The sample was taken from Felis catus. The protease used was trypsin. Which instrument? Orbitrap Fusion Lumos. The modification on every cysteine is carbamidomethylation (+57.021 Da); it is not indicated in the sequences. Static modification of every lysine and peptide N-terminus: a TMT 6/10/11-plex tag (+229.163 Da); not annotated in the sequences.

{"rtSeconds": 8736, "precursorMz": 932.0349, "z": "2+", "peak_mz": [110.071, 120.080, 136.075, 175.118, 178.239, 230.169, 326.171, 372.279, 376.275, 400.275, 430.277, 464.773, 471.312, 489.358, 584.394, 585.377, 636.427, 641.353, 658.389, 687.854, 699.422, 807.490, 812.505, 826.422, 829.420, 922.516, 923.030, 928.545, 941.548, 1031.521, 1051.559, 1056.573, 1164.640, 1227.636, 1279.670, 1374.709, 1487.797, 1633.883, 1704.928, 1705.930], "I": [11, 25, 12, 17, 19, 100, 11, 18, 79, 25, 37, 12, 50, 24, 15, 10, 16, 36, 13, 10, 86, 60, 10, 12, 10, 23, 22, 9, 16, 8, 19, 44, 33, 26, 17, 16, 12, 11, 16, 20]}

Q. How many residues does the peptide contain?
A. Residue count: 13.

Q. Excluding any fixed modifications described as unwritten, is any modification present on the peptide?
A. No, nothing to report.

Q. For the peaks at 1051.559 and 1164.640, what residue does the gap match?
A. The gap is 113.081, which matches leucine or isoleucine (L/I), residue mass 113.084.

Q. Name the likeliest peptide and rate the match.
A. GLALDLEDGNFIK (confidence 99%)

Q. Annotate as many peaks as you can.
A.
- 230.169: tag ion
- 699.422: b5
- 376.275: y1
- 807.490: y5
- 471.312: b3
- 1056.573: b8
- 1164.640: y8
- 1227.636: b10
- 400.275: b2
- 120.080: F immonium
- 489.358: y2
- 922.516: y6
- 923.030: p-H2O^2+
- 1051.559: y7
- 372.279: a2
- 1279.670: y9
- 1374.709: b11
- 941.548: b7
- 636.427: y3
- 584.394: b4
- 1487.797: b12
- 812.505: b6

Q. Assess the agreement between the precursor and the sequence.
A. Computed m/z 932.0350, giving -0.1 ppm error.

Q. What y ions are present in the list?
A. y1, y2, y3, y5, y6, y7, y8 and y9.

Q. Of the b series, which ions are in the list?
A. b2, b3, b4, b5, b6, b7, b8, b10, b11 and b12.

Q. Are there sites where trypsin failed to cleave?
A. The peptide contains none.